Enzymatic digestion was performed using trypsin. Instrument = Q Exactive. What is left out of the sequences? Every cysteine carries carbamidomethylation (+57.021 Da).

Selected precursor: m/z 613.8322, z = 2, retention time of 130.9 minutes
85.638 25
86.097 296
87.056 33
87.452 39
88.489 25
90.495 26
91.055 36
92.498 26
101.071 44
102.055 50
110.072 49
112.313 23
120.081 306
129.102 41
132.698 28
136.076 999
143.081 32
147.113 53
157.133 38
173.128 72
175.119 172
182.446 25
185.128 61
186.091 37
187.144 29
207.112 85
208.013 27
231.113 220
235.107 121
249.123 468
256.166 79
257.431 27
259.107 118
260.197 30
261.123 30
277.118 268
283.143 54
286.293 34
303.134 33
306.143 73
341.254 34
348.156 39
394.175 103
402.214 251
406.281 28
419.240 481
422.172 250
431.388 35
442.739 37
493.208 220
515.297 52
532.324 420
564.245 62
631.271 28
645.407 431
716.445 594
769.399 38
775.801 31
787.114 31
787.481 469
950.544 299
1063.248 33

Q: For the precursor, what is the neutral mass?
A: 1225.650 Da, i.e. (m/z − 1.00728) × 2.

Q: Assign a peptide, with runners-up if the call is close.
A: EFYAALLPFR, confident

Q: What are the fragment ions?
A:
  86.097 imm L/I
  102.055 a1
  120.081 imm F
  136.076 imm Y
  143.081 internal AA
  157.133 internal AL-CO
  175.119 y1
  185.128 internal AL
  207.112 internal YA-CO
  235.107 internal YA
  249.123 a2
  256.166 internal AAL
  259.107 b2-H2O
  277.118 b2
  306.143 internal YAA
  402.214 y3-NH3
  419.240 y3
  422.172 b3-H2O
  493.208 b4-H2O
  515.297 y4-NH3
  532.324 y4
  564.245 b5-H2O
  645.407 y5
  716.445 y6
  787.481 y7
  950.544 y8

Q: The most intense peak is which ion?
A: At m/z 136.076 the ion is imm Y, which denotes the immonium ion of tyrosine.

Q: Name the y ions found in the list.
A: y1, y3, y4, y5, y6, y7 and y8.